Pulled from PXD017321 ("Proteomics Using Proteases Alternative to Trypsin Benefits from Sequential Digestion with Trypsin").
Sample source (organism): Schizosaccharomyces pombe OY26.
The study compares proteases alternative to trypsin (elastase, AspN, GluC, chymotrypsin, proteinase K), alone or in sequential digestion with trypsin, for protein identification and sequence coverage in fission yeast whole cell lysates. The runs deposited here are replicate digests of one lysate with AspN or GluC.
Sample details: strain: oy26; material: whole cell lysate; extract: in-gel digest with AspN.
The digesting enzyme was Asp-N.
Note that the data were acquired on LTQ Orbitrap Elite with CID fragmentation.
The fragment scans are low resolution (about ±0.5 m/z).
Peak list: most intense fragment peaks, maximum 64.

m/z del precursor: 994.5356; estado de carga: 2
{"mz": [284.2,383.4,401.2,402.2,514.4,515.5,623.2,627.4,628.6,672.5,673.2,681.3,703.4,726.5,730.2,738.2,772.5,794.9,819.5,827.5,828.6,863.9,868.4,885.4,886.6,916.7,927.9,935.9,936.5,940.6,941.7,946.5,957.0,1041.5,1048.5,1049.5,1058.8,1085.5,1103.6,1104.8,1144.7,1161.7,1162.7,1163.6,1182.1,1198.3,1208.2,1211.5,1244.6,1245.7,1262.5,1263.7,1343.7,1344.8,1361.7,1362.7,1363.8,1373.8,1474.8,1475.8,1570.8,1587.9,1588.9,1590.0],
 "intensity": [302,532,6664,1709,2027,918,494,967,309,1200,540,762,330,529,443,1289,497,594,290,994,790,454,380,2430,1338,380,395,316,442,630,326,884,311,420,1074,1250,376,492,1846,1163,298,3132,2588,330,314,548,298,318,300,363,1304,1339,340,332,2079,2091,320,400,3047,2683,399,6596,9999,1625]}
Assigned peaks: 284.2 b3-H2O, 401.2 y4, 402.2 y4 M+1, 514.4 y5, 515.5 y5 M+1, 627.4 y6, 672.5 b12-H2O²⁺, 673.2 b6, 726.5 y7, 738.2 b13²⁺, 827.5 y8, 868.4 b8-NH3, 885.4 b8, 940.6 y9, 941.7 y9 M+1, 1048.5 b9, 1103.6 y10, 1104.8 y10 M+1, 1144.7 b10-NH3, 1161.7 b10, 1162.7 b10 M+1, 1244.6 b11-H2O, 1245.7 b11-NH3, 1262.5 b11, 1343.7 b12-H2O, 1361.7 b12, 1362.7 b12 M+1, 1474.8 b13, 1475.8 b13 M+1, 1570.8 b14-NH3, 1587.9 b14
Call: DDAEKNVIYLTVLIPDAV [0.99]
Calculated mass: 1987.0514 Da | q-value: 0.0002 | Protein: Protein wos2 (wos2, Q11118) | Protein's organism: Schizosaccharomyces pombe